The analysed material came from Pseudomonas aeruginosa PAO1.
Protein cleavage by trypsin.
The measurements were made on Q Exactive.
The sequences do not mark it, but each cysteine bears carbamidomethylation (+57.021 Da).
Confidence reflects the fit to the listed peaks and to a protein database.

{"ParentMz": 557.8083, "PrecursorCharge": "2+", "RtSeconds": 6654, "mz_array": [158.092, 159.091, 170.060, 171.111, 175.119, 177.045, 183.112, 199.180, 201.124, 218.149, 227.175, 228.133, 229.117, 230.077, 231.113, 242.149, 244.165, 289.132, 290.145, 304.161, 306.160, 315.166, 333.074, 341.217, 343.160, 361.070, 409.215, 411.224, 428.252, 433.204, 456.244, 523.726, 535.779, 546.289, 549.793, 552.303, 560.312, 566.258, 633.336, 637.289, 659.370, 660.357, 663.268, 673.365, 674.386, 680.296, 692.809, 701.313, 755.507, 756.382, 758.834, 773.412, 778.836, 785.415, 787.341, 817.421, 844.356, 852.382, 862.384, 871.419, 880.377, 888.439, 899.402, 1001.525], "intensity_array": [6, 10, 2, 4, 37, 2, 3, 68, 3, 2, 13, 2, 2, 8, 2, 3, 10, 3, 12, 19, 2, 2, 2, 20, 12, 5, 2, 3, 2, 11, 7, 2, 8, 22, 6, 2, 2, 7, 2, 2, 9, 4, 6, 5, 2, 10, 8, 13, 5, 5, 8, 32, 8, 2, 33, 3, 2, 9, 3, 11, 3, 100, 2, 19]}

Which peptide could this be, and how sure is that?
IIDNLLEER
Conf.: very strong, 99%
Alternatives: none in contention

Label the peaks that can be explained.
888.439 (y7), 199.180 (a2), 175.119 (y1), 773.412 (y6), 546.289 (y4), 341.217 (int. NLL), 1001.525 (y8), 304.161 (y2), 227.175 (b2), 343.160 (int. IDN), 871.419 (y7-NH3), 433.204 (y3), 659.370 (y5), 230.077 (int. DN), 456.244 (b4), 158.092 (y1-NH3), 756.382 (y6-NH3), 201.124 (int. ID-CO), 228.133 (int. NL), 229.117 (int. ID), 552.303 (b5-NH3), 428.252 (a4)

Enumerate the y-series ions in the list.
y1, y2, y3, y4, y5, y6, y7 and y8.

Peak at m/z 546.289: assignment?
The peak at m/z 546.289 is assigned to y4, which represents the last 4 residues (LEER), charge 1+.

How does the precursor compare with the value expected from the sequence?
The expected m/z is 557.8088, making the error -0.8 ppm.

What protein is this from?
Leucyl-tRNA synthetase (PA3496, Q9HYB3), residues 38 to 46.